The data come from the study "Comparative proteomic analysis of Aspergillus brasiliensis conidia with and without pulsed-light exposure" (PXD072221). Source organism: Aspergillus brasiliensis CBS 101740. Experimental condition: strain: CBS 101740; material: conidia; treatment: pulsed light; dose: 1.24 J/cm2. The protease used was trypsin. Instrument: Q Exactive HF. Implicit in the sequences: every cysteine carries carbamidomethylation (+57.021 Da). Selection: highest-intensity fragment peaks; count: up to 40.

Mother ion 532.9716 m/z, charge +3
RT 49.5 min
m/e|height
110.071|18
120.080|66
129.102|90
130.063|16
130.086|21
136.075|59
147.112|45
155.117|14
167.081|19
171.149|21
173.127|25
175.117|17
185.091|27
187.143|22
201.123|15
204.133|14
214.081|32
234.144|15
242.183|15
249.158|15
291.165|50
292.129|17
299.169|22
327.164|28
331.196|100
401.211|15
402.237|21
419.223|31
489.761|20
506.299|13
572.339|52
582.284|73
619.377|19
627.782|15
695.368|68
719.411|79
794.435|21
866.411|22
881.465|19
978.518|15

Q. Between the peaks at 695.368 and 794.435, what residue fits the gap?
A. Gap: 99.067 | Match: valine (V) | Residue mass: 99.068

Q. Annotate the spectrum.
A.
y1-H2O: 129.102
y5: 582.284
y6: 695.368
imm Y: 136.075
y3: 291.165
y1: 147.112
y4: 419.223
PS internal: 185.091
b7 2+: 402.237
y7: 794.435
y1-NH3: 130.086
y9 2+: 489.761
y8: 881.465
b5: 619.377
PS-H2O internal: 167.081
YQ internal: 292.129
y9: 978.518
y4-H2O: 401.211
b2: 242.183
y2: 204.133
b4: 506.299

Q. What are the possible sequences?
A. {"LKYTIPSVIYQSGK": "secure, 99%"}

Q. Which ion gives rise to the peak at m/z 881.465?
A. The signal at m/z 881.465 is annotated y8: the last 8 residues (SVIYQSGK), charge 1+.

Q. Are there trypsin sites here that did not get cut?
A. Missed cleavages: 1; C-terminal to K2.

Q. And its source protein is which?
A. Uncharacterized protein (ASPBRDRAFT_193969, A0A1L9UUE7), residues 1571 to 1584.

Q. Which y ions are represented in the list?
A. y1, y2, y3, y4, y5, y6, y7, y8 and y9.